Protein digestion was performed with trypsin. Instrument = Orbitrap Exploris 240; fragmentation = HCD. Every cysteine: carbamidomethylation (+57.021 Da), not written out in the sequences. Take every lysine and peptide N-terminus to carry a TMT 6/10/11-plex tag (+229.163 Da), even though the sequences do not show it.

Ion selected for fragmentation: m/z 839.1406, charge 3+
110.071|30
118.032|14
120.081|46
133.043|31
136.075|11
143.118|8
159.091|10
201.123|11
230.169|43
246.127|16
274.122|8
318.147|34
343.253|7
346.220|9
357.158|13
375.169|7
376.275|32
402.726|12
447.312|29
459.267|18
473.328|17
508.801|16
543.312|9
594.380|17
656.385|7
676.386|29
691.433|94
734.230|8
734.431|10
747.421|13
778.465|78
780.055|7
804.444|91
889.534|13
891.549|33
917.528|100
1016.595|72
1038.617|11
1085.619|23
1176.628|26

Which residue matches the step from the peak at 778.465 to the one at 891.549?
The match is leucine or isoleucine (L/I): gap 113.084, residue mass 113.084.

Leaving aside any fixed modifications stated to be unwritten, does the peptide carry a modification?
None.

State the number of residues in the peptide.
It has 19 residues.

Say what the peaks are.
376.275 is y1; 447.312 is y2; 594.380 is y3; 691.433 is y4; 346.220 is y4++; 778.465 is y5; 891.549 is y6; 1038.617 is y7; 343.253 is b1; 676.386 is b4; 747.421 is b5; 804.444 is b6; 917.528 is b7; 1016.595 is b8; 1176.628 is b9; 889.534 is a7; 201.123 is internal IS; 246.127 is internal CI-CO; 274.122 is internal CI; 357.158 is internal CIT-H2O; 375.169 is internal CIT; 120.081 is imm F; 133.043 is imm C(cam); 230.169 is intact tag

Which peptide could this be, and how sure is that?
LFADAGLVCITSFISPFAK
Conf.: 99%

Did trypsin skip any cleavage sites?
No.

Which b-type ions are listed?
b1, b4, b5, b6, b7, b8 and b9.

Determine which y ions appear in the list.
y1, y2, y3, y4, y5, y6 and y7.

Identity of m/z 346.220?
Assignment for m/z 346.220: y4++, i.e. the last 4 residues (PFAK), charge 2+.